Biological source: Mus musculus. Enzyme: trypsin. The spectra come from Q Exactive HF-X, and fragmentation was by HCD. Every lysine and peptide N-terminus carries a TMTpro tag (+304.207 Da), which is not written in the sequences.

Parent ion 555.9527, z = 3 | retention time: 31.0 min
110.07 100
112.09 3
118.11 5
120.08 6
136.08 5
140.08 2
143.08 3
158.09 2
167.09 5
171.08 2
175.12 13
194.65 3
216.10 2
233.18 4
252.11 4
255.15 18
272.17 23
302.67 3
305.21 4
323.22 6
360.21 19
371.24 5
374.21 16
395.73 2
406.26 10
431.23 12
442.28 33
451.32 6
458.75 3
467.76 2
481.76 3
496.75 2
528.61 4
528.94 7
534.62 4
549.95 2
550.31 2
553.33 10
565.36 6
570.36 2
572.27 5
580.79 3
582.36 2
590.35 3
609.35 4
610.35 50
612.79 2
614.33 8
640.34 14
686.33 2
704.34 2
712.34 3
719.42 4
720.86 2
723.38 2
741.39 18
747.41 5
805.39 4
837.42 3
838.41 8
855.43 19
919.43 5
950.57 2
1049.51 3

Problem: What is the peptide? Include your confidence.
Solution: TFGHNTM(+15.99)DAVPR
Match confidence: 0.99

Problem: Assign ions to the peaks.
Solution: 175.12 = y1; 272.17 = y2; 371.24 = y3; 442.28 = y4; 704.34 = y6; 805.39 = y7; 919.43 = y8; 406.26 = b1; 553.33 = b2; 610.35 = b3; 747.41 = b4; 374.21 = b4²⁺; 431.23 = b5²⁺; 481.76 = b6²⁺; 612.79 = b8²⁺; 158.09 = y1-NH3; 255.15 = y2-NH3; 640.34 = y6-CH4SO; 686.33 = y6-H2O; 741.39 = y7-CH4SO; 855.43 = y8-CH4SO; 1049.51 = y10-CH4SO; 582.36 = a3; 719.42 = a4; 534.62 = precursor-CH4SO³⁺; 549.95 = precursor-H2O³⁺; 216.10 = NT internal; 252.11 = HN internal; 110.07 = immonium H; 112.09 = immonium R-NH3; 120.08 = immonium F; 305.21 = whole tag